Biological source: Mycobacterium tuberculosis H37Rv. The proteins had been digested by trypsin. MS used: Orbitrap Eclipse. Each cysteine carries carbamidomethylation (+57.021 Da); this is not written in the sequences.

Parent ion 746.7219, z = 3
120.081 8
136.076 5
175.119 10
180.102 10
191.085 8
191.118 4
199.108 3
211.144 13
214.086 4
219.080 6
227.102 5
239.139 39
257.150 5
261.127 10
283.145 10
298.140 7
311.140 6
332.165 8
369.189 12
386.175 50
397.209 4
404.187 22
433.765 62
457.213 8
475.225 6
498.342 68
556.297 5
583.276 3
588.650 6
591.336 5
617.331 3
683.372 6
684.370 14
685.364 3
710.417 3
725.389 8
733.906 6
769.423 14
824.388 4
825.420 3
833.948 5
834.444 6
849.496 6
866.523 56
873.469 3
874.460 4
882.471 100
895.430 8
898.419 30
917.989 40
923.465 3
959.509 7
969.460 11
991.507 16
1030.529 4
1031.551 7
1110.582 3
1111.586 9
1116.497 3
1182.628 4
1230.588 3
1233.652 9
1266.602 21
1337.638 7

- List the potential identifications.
  [+42.0106]-TIM[+15.9949]APEAVGESLDPRDPLLR (confidence 99%)

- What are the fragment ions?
  - 175.12: y1
- 191.09: M[+15.9949]A-CO internal
- 199.11: PE-CO internal
- 211.14: PL internal
- 219.08: M[+15.9949]A internal
- 227.10: PE internal
- 239.14: b2-H2O
- 257.15: b2
- 261.13: IM[+15.9949] internal
- 298.14: APE internal
- 332.17: IM[+15.9949]A internal
- 369.19: DPR internal
- 386.18: b3-H2O
- 397.21: PEAV internal
- 404.19: b3
- 433.77: y7²⁺
- 457.21: b4-H2O
- 475.23: b4
- 498.34: y4
- 583.28: PEAVGE internal
- 591.34: y10²⁺
- 684.37: y12²⁺
- 725.39: y13-NH3²⁺
- 733.91: y13²⁺
- 769.42: y14²⁺
- 833.95: y15²⁺
- 834.44: y15²⁺+i
- 849.50: y7-NH3
- 866.52: y7
- 873.47: y16-H2O²⁺
- 882.47: y16²⁺
- 917.99: y17²⁺
- 959.51: y18-CH4SO²⁺
- 991.51: y18²⁺

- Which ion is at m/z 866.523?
  The peak at m/z 866.523 is y7: the last 7 residues (PRDPLLR), charge 1+.

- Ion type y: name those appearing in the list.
  y1, y4, y7, y10, y12, y13, y14, y15, y16, y17 and y18.

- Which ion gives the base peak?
  The peak at m/z 882.471 belongs to y16²⁺, i.e. the last 16 residues (PEAVGESLDPRDPLLR), charge 2+.

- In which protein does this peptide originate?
  Biotin-dependent acetyl-/propionyl-coenzyme A carboxylase beta6 subunit (accD6, P9WQH5), residues 2 to 21.